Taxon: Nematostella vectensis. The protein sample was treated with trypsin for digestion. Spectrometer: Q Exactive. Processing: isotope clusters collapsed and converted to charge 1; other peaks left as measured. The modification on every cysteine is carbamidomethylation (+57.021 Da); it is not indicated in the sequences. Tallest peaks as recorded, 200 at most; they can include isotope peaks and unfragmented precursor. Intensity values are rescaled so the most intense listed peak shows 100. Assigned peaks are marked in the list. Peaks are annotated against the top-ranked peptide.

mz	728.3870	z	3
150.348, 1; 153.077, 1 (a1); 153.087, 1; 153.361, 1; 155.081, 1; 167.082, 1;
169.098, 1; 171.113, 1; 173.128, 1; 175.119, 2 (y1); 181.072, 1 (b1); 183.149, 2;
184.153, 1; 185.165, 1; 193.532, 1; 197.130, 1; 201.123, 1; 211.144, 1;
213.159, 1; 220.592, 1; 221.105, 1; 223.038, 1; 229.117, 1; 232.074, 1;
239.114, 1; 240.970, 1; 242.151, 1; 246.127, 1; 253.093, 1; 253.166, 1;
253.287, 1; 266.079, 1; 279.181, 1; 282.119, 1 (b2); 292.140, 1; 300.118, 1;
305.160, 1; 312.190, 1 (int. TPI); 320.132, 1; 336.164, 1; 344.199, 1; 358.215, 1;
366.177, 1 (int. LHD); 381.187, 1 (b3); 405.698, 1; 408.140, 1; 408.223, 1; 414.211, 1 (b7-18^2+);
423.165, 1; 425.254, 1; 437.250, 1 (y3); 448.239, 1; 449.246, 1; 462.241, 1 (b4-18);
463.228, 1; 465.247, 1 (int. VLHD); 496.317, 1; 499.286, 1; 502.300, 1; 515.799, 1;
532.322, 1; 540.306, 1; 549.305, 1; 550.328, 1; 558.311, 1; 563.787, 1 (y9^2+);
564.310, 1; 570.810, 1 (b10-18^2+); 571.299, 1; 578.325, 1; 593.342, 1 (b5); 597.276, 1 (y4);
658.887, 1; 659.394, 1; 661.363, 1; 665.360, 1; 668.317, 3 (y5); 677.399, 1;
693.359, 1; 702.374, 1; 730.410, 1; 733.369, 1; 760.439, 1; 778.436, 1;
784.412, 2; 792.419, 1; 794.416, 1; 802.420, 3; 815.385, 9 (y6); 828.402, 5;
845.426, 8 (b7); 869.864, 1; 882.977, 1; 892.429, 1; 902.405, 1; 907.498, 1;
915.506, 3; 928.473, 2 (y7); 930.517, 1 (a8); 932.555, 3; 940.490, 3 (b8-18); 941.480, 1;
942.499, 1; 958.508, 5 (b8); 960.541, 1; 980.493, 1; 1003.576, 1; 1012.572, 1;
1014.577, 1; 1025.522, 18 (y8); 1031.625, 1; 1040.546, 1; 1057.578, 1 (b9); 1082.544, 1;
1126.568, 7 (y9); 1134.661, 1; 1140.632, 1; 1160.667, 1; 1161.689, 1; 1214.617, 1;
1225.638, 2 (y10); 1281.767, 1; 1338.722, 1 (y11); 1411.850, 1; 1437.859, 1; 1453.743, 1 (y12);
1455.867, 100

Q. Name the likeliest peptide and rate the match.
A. (carb)-HTVVLHDLVTPIFACYVR
Conf.: probable
Other candidates: none in contention

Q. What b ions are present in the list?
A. b1, b2, b3, b5, b7, b8 and b9.